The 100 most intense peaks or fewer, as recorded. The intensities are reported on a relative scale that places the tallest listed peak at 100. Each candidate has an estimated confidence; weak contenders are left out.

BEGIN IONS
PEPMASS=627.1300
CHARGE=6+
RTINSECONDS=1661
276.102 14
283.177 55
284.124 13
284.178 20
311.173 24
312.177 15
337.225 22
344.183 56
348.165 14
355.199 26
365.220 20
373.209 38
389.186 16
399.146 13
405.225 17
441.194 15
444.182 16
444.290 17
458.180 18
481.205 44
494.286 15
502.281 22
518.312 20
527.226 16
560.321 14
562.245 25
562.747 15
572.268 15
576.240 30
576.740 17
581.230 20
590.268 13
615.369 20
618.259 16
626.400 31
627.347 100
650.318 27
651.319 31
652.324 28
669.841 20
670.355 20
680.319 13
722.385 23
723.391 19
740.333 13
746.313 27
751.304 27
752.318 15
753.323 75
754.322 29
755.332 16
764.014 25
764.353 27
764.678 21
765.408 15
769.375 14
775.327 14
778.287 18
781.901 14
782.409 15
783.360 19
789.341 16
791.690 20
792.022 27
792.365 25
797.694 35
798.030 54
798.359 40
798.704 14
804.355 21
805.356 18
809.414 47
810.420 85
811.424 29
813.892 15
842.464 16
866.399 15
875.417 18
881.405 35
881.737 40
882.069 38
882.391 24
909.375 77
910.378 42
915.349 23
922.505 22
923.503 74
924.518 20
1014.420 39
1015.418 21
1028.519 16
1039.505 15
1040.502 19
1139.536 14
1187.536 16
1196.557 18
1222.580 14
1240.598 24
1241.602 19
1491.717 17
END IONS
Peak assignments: 284.12 [int(PDA)], 348.17 [b3-H2O], 355.20 [int(PEK)], 365.22 [int(PPVA)], 405.23 [int(PGIH)], 458.18 [b7^2], 481.21 [b4], 502.28 [int(PPGIH)], 518.31 [int(PGIHI)], 527.23 [y4], 576.24 [b9^2], 576.74 [b9^2 13C], 590.27 [a5], 618.26 [b5], 740.33 [b19^3], 753.32 [y6], 754.32 [y6 13C], 755.33 [y6 13C2], 764.01 [b20^3], 764.35 [b20^3 13C], 775.33 [b13^2], 778.29 [b6], 797.69 [b21^3], 798.03 [b21^3 13C], 798.36 [b21^3 13C2], 866.40 [y7], 881.41 [b24^3], 881.74 [b24^3 13C], 882.07 [b24^3 13C2], 915.35 [b7], 1014.42 [b8], 1015.42 [b8 13C], 1187.54 [b21-NH3^2]
ID: HVEDHC(cam)HVHPDADGYRPPVATPPGIHIPEKC(cam)GY [0.90]
Precursor mass error: +1.3 ppm; Explained intensity: 34%; Cleavages seen: 14 of 32; Measured neutral mass: 3756.736 Da

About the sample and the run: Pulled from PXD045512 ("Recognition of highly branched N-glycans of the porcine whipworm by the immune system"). organism=Trichuris suis. The study characterises N-glycans of the porcine whipworm Trichuris suis and tests their recognition by lectins, C-reactive protein and infected pig sera using a natural glycan microarray. The deposited LC-MS/MS run is a proteomic identification of a selected SDS-PAGE gel band from worm material. Protease for the digest: trypsin. The peptides were measured on Q Exactive.